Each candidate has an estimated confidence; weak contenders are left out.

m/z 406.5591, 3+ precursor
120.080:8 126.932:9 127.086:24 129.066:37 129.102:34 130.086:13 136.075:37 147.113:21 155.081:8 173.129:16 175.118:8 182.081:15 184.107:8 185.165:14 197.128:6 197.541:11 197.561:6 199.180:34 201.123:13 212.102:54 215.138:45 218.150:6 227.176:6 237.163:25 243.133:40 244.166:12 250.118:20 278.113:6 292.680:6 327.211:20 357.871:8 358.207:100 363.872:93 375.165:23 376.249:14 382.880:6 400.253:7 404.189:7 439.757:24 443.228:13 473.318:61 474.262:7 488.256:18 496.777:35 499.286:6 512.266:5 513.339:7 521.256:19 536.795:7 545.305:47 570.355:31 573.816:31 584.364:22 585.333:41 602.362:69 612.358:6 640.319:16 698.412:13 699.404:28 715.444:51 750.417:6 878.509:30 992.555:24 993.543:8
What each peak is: 147.113 y1+; 473.318 y4+; 237.163 y4++; 602.362 y5+; 715.444 y6+; 878.509 y7+; 439.757 y7++; 992.555 y8+; 496.777 y8++; 545.305 y9++; 363.872 y9+++; 573.816 y10++; 382.880 y10+++; 129.066 b2+; 129.102 y1-H2O+; 130.086 y1-NH3+; 585.333 y5-NH3+; 292.680 y5-H2O++; 698.412 y6-NH3+; 536.795 y9-NH3++; 327.211 int GLR; 375.165 int PNY; 136.075 immonium Y
Candidate sequences:
1) AGPNYLEGLRK [0.99]
Chemical formula: C54H88N16O16
Precursor error: -0.8 ppm
Precursor neutral mass: 1216.655 Da
Order not fixed by the main ion series: G8-R10

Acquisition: The digest was prepared with trypsin. Method used for fragmentation: HCD.